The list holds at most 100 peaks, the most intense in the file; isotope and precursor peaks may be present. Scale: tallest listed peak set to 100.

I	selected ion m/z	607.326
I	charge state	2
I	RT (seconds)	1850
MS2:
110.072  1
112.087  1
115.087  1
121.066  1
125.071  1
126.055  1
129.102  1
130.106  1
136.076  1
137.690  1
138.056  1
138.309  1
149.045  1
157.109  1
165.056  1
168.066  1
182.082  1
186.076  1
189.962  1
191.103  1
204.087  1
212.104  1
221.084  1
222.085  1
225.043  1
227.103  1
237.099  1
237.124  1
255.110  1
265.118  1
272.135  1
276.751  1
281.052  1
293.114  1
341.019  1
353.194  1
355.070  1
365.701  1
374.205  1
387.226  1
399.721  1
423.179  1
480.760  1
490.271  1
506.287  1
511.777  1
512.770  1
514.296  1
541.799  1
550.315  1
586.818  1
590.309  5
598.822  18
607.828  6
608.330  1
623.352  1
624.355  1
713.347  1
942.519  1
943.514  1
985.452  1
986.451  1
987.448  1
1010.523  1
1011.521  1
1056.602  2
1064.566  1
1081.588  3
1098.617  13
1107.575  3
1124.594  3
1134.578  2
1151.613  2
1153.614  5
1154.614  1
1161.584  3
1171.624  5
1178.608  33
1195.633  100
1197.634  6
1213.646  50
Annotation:
191.103 → y(2)
623.352 → y(5)
942.519 → y(7)
1098.617 → y(8)
272.135 → b(2)
374.205 → b(5)^2
1124.594 → b(8)
1081.588 → y(8)-17
255.110 → b(2)-17
1107.575 → b(8)-17
598.822 → precursor-17^2
1213.646 → precursor
112.087 → immonium R-17
136.076 → immonium Y
624.355 → y(5) iso1
943.514 → y(7) iso1
Assignment: DRYRRIYTA, probability 90%
Intensity explained: 33%; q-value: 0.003; Measured neutral mass: 1212.637 Da

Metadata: Source species: Homo sapiens. No protease digestion was performed before the peptides were measured. The mass spectrometer was Orbitrap Ascend.